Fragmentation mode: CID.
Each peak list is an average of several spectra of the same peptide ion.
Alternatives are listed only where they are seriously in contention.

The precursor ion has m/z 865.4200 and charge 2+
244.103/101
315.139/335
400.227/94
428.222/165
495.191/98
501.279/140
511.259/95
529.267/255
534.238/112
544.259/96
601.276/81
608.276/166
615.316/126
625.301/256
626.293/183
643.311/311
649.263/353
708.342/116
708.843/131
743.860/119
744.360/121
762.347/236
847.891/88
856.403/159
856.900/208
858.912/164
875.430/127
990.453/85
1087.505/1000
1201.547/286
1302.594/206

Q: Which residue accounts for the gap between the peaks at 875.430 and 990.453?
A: The gap amounts to 115.023; the matching residue is aspartate (D) at residue mass 115.027.

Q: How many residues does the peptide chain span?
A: It contains 15 residues.

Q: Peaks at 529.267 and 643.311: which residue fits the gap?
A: The distance between the peaks is 114.044, which fits the residue mass of asparagine (N), 114.043.

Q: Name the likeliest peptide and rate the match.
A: GWALTNPDLIDQC[Carbamidomethyl]AR (confident, 99%)

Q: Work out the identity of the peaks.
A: 534.24 -> y4, 649.26 -> y5, 762.35 -> y6, 875.43 -> y7, 990.45 -> y8, 1087.51 -> y9, 544.26 -> y9++, 1201.55 -> y10, 601.28 -> y10++, 1302.59 -> y11, 708.34 -> y12++, 743.86 -> y13++, 244.10 -> b2, 315.14 -> b3, 428.22 -> b4, 529.27 -> b5, 643.31 -> b6, 511.26 -> b5-H2O, 625.30 -> b6-H2O, 400.23 -> a4, 501.28 -> a5, 615.32 -> a6, 856.40 -> precursor-H2O++, 856.90 -> precursor-NH3++, 708.84 -> y12++ iso1, 744.36 -> y13++ iso1